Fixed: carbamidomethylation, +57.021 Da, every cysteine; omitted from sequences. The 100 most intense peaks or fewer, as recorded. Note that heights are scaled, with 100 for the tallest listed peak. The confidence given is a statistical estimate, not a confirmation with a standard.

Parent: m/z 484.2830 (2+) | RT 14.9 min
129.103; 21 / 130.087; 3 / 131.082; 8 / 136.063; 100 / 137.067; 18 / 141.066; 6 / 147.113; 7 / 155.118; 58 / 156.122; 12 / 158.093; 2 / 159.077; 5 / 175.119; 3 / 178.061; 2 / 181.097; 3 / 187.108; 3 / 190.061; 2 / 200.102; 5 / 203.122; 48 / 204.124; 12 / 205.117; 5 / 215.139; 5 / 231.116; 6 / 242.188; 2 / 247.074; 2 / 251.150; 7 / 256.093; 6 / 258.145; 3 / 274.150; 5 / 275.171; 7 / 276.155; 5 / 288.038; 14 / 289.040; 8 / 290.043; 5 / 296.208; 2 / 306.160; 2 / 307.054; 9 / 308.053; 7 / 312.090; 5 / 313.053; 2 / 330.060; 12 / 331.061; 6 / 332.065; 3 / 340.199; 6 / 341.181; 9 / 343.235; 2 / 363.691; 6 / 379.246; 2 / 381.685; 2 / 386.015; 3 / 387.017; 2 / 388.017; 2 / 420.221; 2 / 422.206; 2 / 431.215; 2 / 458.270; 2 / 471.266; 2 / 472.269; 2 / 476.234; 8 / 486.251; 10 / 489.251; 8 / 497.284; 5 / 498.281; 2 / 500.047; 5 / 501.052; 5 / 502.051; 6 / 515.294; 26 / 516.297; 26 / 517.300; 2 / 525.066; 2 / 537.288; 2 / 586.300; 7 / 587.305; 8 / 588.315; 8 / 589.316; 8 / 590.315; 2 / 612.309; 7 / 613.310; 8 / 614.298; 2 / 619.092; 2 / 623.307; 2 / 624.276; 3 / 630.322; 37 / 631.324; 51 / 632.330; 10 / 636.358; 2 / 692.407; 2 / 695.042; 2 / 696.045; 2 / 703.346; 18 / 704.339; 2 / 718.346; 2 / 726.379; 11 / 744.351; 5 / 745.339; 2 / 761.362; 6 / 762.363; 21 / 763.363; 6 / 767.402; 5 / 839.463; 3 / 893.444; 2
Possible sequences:
- KLHIAEEK	90%
Mass error: +1.7 ppm; Matched intensity: 9%; Cleavages seen: 6 of 7; Protein match: Beta-ketoacyl-[acyl-carrier-protein] synthase III (fabH, Q57DX4); Residues: 263-270; Organism: Brucella abortus; Neutral mass: 966.551 Da
Fragment assignments: y1-H2O = 129.103; y1-NH3 = 130.087; y1 = 147.113; b2 = 242.188; y2-H2O = 258.145; y2 = 276.155; y6 2+ = 363.691; b3 = 379.246; y4 = 476.234; b6 = 692.407; y6 = 726.379; y7 = 839.463

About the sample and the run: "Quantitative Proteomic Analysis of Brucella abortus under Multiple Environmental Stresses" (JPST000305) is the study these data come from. The material is from Brucella abortus. Conditions of this sample: strain: 104-M; material: cells. Cleavage enzyme: trypsin. The mass spectrometer was Q Exactive.